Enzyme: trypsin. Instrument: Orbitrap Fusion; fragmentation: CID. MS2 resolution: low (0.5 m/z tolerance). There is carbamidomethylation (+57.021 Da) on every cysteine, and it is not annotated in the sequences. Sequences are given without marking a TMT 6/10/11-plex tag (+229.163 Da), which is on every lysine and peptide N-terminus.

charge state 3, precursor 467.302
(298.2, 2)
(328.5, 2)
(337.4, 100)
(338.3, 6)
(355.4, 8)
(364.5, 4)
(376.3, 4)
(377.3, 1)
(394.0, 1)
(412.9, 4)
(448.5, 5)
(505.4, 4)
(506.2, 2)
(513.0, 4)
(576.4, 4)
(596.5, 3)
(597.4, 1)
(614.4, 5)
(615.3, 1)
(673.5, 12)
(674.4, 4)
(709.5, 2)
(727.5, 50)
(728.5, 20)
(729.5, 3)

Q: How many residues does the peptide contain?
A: Residues: 9.

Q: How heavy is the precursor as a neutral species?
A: Evaluating 3 × (m/z − 1.00728) gives 1398.884 Da.

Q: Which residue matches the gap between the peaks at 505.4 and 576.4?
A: Gap: 71.0 | Match: alanine (A) | Residue mass: 71.0

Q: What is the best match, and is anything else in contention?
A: LALSIPAEK (confidence 0.99)

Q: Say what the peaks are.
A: 337.4 = y4++, 355.4 = b5-H2O++, 364.5 = b5++, 376.3 = y1, 377.3 = y1 iso1, 412.9 = b6++, 448.5 = b7++, 505.4 = y2, 506.2 = y2 iso1, 513.0 = b8++, 576.4 = y3, 596.5 = b4-H2O, 597.4 = b4-H2O iso1, 614.4 = b4, 615.3 = b4 iso1, 673.5 = y4, 674.4 = y4 iso1, 709.5 = b5-H2O, 727.5 = b5, 728.5 = b5 iso1